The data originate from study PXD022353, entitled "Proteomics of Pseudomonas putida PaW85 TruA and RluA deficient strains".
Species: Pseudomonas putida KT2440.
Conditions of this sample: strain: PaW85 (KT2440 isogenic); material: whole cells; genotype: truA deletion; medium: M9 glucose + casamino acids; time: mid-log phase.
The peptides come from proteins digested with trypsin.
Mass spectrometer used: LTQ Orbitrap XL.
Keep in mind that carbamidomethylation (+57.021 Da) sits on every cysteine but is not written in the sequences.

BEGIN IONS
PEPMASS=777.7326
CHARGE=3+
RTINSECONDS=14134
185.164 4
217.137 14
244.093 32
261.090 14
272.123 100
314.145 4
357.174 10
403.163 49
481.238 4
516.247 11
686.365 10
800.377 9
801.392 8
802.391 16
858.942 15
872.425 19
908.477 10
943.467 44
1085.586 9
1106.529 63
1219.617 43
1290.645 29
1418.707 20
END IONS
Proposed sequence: AAEMIVLNAGAALYAADHAMSLK
Reliability: very high, 99%
Formula: C102H167N27O31S2
Calculated mass: 2330.1763 Da
Share of listed intensity explained: 85%
From protein: Anthranilate phosphoribosyltransferase (trpD, Q88QR7)
Location: 292-314
Species: Pseudomonas putida
Order not shown by the fragments: A1-E3, N8-A9, G10-A11, H18-K23
Interpreted peaks: int(EM) at 261.090 | b3 at 272.123 | int(NAGA) at 314.145 | b4 at 403.163 | b5 at 516.247 | y6 at 686.365 | y7 at 801.392 | y16++ at 802.391 | y17++ at 858.942 | y8 at 872.425 | y18++ at 908.477 | y9 at 943.467 | y10 at 1106.529 | y11 at 1219.617 | y12 at 1290.645 | y14 at 1418.707